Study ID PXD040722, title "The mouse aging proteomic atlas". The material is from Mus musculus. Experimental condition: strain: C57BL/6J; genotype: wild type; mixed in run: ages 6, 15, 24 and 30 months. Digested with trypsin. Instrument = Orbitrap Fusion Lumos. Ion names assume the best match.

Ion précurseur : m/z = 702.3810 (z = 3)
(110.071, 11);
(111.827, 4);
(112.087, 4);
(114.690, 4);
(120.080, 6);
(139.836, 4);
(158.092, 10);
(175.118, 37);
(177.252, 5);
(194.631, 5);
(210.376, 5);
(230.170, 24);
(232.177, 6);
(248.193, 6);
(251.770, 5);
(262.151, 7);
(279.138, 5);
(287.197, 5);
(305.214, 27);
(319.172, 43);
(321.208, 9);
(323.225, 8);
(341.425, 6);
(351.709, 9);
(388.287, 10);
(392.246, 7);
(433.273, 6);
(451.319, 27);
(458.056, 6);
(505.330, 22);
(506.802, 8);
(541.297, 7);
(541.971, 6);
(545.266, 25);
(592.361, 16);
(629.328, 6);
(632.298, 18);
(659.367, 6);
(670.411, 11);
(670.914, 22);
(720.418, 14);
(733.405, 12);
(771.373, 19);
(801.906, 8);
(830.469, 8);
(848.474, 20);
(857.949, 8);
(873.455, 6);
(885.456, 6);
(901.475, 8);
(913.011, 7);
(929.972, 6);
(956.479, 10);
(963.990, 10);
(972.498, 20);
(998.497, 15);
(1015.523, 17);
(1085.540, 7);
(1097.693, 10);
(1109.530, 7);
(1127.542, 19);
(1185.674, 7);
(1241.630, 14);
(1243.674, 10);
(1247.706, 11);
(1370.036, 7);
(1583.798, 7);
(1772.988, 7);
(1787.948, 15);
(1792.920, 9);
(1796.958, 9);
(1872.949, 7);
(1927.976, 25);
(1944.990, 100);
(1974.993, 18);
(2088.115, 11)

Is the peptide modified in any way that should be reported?
Yes, a TMTpro tag on the N-terminus.

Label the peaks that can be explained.
175.118  y1 +R
262.151  y2 +S
319.172  y3 +G
545.266  y5 +PE
632.298  y6 +S
901.475  y8 +IR
1015.523  y9 +N
629.328  y11^2 +IE
392.246  b1 +(tmtpro)-S
505.330  b2 +L
592.361  b3 +S
720.418  b4 +Q
848.474  b5 +Q
158.092  y1-17
771.373  y7-17
998.497  y9-17
1127.542  y10-17
830.469  b5-18
112.087  Imm-R-17
305.214  whole tag

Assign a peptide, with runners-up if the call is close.
#1 (tmtpro)-SLSQQIENIRSPEGSR [99%]

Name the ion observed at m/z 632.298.
Ion y6 is the peak at m/z 632.298: the last 6 residues (SPEGSR), charge 1+.